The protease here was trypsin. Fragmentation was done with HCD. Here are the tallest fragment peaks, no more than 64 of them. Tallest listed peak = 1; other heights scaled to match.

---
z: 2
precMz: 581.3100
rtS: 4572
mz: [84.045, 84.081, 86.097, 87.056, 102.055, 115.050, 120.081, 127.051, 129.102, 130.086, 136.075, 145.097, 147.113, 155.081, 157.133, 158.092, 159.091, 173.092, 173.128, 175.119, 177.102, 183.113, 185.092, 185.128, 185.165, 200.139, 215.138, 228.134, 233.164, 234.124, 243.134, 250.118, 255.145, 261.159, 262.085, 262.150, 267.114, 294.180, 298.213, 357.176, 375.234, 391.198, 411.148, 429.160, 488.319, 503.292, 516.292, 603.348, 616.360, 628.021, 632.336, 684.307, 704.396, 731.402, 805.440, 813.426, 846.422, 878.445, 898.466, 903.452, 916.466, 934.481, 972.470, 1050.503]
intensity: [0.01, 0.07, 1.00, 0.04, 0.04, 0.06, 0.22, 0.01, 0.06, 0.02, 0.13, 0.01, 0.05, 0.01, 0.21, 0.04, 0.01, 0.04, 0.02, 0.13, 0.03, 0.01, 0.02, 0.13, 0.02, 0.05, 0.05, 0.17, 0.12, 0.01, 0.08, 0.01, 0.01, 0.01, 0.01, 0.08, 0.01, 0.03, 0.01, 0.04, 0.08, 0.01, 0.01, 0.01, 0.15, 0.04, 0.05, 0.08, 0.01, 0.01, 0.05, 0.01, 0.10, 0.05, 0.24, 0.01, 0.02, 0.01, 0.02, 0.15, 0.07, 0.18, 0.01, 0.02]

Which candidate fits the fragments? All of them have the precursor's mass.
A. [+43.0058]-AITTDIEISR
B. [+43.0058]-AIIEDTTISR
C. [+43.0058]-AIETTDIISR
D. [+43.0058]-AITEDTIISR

Answer: C
Matched b and y ions by option: 6 for A, 6 for B, 11 for C and 8 for D.

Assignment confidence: confident
What each peak is: 84.045 -> immonium E-H2O, 86.097 -> immonium L/I, 87.056 -> a1, 102.055 -> immonium E, 115.050 -> b1, 158.092 -> y1-NH3, 175.119 -> y1, 200.139 -> a2, 215.138 -> int IE-CO, 228.134 -> b2, 243.134 -> int IE, 262.150 -> y2, 357.176 -> b3, 375.234 -> y3, 488.319 -> y4, 603.348 -> y5, 704.396 -> y6, 805.440 -> y7, 916.466 -> y8-H2O, 934.481 -> y8